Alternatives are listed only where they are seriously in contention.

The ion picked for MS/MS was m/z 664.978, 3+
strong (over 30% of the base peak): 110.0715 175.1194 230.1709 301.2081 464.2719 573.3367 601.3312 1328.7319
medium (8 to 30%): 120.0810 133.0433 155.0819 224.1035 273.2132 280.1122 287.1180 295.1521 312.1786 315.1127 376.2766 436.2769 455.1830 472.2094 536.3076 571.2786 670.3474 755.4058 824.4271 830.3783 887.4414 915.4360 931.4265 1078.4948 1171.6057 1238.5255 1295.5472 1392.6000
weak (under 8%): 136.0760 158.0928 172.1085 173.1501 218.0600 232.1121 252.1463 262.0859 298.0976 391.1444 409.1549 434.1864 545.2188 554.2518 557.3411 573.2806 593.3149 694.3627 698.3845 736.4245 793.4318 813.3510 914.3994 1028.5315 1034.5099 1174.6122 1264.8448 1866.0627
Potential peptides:
- [+229.1629]-AYHPGC[+57.0215]FTC[+57.0215]VVC[+57.0215]HR (prob. 0.99)
Calculated mass: 1991.9120 Da
Cleavages seen: 13 of 13
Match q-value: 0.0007
Precursor neutral mass: 1991.912 Da
Stretches of unproven order: none
What each peak is: y1 at 175.1194, y2 at 312.1786, y3 at 472.2094, y4 at 571.2786, y5 at 670.3474, y6 at 830.3783, y7 at 931.4265, y8 at 1078.4948, y9 at 1238.5255, y10 at 1295.5472, y11 at 1392.6000, b1 at 301.2081, b2 at 464.2719, b3 at 601.3312, b4 at 698.3845, b5 at 755.4058, b6 at 915.4360, y1-NH3 at 158.0928, y2-NH3 at 295.1521, y3-NH3 at 455.1830, y4-NH3 at 554.2518, y6-NH3 at 813.3510, y7-NH3 at 914.3994, b8-H2O^2 at 573.2806, a1 at 273.2132, a2 at 436.2769, a3 at 573.3367, a6 at 887.4414, int(PG) at 155.0819, int(GC[+57.0215]) at 218.0600, int(TC[+57.0215]) at 262.0859, int(C[+57.0215]H) at 298.0976, int(PGC[+57.0215]) at 315.1127, int(C[+57.0215]FT-H2O) at 391.1444, int(C[+57.0215]FT) at 409.1549, immonium H at 110.0715, immonium F at 120.0810, immonium C(cam) at 133.0433, immonium Y at 136.0760, tag ion at 230.1709

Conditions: Sample: Homo sapiens. Experimental condition: strain: iPSC line with NKX2-1 GFP and SFTPC tdTomato reporters; material: iPSC-derived alveolar epithelial type 2 cells; genotype: doxycycline-inducible KRAS G12D in AAVS1; extract: whole proteome; tmt mix: doxycycline vs vehicle. Enzyme: trypsin. The instrument in this experiment was Q Exactive HF-X. Note that fragments of known charge are reported as if singly charged.